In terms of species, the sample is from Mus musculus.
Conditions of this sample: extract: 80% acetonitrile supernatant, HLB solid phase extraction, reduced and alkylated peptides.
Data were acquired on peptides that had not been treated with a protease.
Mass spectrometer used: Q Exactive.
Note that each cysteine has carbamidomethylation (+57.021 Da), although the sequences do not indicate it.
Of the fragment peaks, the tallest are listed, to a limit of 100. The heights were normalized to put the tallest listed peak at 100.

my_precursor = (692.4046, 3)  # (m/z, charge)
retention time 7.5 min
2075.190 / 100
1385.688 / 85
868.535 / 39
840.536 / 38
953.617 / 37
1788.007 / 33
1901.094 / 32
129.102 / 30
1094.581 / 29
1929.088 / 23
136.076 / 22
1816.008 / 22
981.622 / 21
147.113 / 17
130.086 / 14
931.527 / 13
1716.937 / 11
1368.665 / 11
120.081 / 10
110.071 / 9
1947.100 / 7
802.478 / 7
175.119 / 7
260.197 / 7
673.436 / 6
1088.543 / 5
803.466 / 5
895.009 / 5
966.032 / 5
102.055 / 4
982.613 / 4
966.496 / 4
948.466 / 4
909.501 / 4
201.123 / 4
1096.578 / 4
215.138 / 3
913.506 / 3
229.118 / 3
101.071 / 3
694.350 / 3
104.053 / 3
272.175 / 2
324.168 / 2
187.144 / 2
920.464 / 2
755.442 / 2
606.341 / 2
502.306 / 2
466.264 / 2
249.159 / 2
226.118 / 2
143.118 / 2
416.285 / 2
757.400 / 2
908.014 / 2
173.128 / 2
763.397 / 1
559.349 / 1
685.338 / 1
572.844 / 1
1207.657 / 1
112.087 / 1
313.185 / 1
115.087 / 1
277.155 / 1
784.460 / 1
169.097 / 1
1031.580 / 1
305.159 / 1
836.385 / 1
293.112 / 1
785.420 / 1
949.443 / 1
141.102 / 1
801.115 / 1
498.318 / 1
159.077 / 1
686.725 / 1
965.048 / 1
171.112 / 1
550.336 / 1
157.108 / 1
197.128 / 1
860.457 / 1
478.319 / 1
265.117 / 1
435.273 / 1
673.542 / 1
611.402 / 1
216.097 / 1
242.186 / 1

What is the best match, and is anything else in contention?
GGVKRISGLIYEETRGVLK
P(correct): 0.99
Runners-up: none

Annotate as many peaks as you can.
immonium E 102.055; immonium R-NH3 112.087; y1-H2O 129.102; y1-NH3 130.086; immonium Y 136.076; y1 147.113; y2-H2O 242.186; y2 260.197; y4 416.285; y8++ 466.264; b5 498.318; b11++ 572.844; b6 611.402; y6 673.436; precursor-NH3+++ 686.725; y7-H2O 784.460; y7 802.478; a9 840.536; b9 868.535; y8-H2O 913.506; y8 931.527; b18++ 965.048; b10 981.622; y9 1094.581; y10 1207.657; b16 1716.937; a17 1788.007; b17 1816.008; a18 1901.094; b18 1929.088; precursor 2075.190

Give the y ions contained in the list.
y1, y2, y4, y6, y7, y8, y9 and y10.